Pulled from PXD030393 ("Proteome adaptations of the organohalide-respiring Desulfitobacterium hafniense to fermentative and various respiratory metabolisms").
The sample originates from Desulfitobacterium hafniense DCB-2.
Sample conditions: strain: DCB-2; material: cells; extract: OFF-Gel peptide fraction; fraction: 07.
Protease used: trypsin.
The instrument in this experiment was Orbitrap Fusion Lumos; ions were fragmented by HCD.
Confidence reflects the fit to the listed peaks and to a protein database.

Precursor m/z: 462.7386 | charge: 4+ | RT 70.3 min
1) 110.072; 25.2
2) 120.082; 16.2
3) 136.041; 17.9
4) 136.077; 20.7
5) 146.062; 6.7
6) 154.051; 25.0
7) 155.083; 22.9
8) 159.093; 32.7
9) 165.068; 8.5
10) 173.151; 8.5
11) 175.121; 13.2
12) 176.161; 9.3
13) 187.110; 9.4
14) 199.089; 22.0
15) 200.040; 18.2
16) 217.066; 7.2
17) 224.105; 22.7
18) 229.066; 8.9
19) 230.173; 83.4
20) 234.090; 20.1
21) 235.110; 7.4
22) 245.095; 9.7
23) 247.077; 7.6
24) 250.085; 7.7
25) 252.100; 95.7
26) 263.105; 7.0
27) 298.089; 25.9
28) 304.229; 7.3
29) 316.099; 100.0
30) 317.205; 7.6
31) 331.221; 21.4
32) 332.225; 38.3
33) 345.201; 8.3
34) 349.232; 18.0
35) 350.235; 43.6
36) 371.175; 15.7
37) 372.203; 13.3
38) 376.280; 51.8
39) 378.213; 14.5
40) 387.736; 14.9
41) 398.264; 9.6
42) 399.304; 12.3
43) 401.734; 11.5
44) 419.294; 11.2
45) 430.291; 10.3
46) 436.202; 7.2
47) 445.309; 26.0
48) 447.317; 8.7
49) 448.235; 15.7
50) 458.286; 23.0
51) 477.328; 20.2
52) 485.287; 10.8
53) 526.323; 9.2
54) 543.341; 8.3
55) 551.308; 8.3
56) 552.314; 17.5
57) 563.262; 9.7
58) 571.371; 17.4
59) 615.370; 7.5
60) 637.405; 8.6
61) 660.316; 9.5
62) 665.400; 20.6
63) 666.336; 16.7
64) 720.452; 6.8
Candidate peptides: {"(tmt)-HANLHWAEPDWSR": "highly likely, 90%"}
Monoisotopic mass: 1846.9066 Da
Precursor mass error: +10.1 ppm
Share of listed intensity explained: 20%
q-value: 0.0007
Source protein: N(6)-L-threonylcarbamoyladenine synthase (Dhaf_3503, B8FQ60)
Taxon: Desulfitobacterium hafniense
Observed mass: 1846.925 Da
Order not shown by the fragments: H1-N3, W6-E8, W11-S12
Interpreted peaks: 230.173 [cleaved tag]; 159.093 [immonium W]; 110.072 [immonium H]; 665.400 [b4]; 552.314 [b3]; 448.235 [y3]; 175.121 [y1]; 401.734 [b5++]; 563.262 [y4]; 660.316 [y5]; 637.405 [a4]